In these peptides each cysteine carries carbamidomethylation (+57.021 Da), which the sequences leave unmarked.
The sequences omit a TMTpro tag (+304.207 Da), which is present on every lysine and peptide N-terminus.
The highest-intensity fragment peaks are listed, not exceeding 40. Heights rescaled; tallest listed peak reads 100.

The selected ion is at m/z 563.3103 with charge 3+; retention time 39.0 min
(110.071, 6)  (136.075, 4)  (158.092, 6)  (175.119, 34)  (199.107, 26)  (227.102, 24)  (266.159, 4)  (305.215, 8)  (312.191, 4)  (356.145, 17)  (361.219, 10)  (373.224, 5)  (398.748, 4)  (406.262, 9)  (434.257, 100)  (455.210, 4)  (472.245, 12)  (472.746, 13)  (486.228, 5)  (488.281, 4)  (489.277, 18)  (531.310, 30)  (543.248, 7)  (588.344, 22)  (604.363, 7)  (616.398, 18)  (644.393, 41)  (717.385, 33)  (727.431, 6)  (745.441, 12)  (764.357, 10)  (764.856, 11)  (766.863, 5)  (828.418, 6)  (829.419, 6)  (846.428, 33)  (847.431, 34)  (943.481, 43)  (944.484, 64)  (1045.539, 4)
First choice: EPLTPEEVQSVR
Confidence: 0.99
Modified residues: only the fixed ones
Formula: C67[13C]7H123N17[15N]2O25
Explained intensity: 80%
Protein: Anamorsin (CIAPIN1, Q6FI81)
Species: Homo sapiens
Assignments: 158.092: y1-NH3 | 175.119: y1 | 199.107: internal TP | 227.102: internal PE | 305.215: intact tag | 312.191: internal PLT | 356.145: internal PEE | 361.219: y3 | 406.262: a1 | 434.257: b1 | 455.210: internal PEEV | 472.245: y8++ | 472.746: y8++ isotope | 489.277: y4 | 531.310: b2 | 588.344: y5 | 616.398: a3 | 644.393: b3 | 717.385: y6 | 727.431: b4-H2O | 745.441: b4 | 828.418: y7-H2O | 829.419: y7-H2O isotope | 846.428: y7 | 847.431: y7 isotope | 943.481: y8

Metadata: Species: Homo sapiens. Sample details: material: cells. Proteolysis: trypsin. Fragmentation was done with HCD.